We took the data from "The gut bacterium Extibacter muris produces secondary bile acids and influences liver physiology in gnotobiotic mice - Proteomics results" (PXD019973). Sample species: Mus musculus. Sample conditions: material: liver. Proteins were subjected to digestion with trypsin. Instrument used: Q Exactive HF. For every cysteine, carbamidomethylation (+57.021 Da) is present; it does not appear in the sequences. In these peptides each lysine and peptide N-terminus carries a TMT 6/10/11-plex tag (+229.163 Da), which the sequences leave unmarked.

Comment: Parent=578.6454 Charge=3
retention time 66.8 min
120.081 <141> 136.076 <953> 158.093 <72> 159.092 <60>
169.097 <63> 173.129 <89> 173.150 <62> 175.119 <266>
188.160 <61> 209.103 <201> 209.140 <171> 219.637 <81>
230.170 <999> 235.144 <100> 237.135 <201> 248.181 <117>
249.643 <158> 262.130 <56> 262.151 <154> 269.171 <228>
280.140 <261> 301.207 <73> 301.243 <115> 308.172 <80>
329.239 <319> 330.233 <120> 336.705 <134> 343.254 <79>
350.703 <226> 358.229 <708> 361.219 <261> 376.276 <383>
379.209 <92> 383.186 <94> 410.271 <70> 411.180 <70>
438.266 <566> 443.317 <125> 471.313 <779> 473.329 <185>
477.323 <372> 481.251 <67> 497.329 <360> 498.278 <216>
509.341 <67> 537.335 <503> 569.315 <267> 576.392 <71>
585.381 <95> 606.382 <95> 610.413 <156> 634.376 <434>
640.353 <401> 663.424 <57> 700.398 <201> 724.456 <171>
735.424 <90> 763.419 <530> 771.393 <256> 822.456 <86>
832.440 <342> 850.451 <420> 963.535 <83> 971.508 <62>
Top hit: QLYESLMAAHVSR
Est. probability: 99%
PTMs: only the fixed ones | Molecular formula: C73[13C]4H125N20[15N]O22S | Theoretical neutral mass: 1732.9133 Da | Precursor error: +0.6 ppm | Explained intensity: 63% | Cleavages seen: 12 of 12 | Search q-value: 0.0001 | Neutral mass: 1732.914 Da | Order taken from the database: none
Peak identities:
120.081 <141>[none] 136.076 <953>[Y immonium] 158.093 <72>[y(1)-NH3] 159.092 <60>[none]
169.097 <63>[none] 173.129 <89>[none] 173.150 <62>[none] 175.119 <266>[y(1)]
188.160 <61>[none] 209.103 <201>[internal-AH] 209.140 <171>[internal-HV-CO] 219.637 <81>[none]
230.170 <999>[intact tag] 235.144 <100>[none] 237.135 <201>[internal-HV] 248.181 <117>[none]
249.643 <158>[y(4)++] 262.130 <56>[none] 262.151 <154>[y(2)] 269.171 <228>[none]
280.140 <261>[internal-AAH] 301.207 <73>[none] 301.243 <115>[none] 308.172 <80>[internal-AHV]
329.239 <319>[none] 330.233 <120>[a(1)] 336.705 <134>[none] 343.254 <79>[none]
350.703 <226>[none] 358.229 <708>[b(1)] 361.219 <261>[y(3)] 376.276 <383>[none]
379.209 <92>[internal-AAHV] 383.186 <94>[none] 410.271 <70>[none] 411.180 <70>[internal-MAAH]
438.266 <566>[none] 443.317 <125>[a(2)] 471.313 <779>[b(2)] 473.329 <185>[none]
477.323 <372>[none] 481.251 <67>[y(4)-NH3] 497.329 <360>[none] 498.278 <216>[y(4)]
509.341 <67>[none] 537.335 <503>[none] 569.315 <267>[y(5)] 576.392 <71>[none]
585.381 <95>[none] 606.382 <95>[a(3)] 610.413 <156>[none] 634.376 <434>[b(3)]
640.353 <401>[y(6)] 663.424 <57>[none] 700.398 <201>[none] 724.456 <171>[none]
735.424 <90>[a(4)] 763.419 <530>[b(4)] 771.393 <256>[y(7)] 822.456 <86>[a(5)]
832.440 <342>[b(5)-H2O] 850.451 <420>[b(5)] 963.535 <83>[b(6)] 971.508 <62>[y(9)]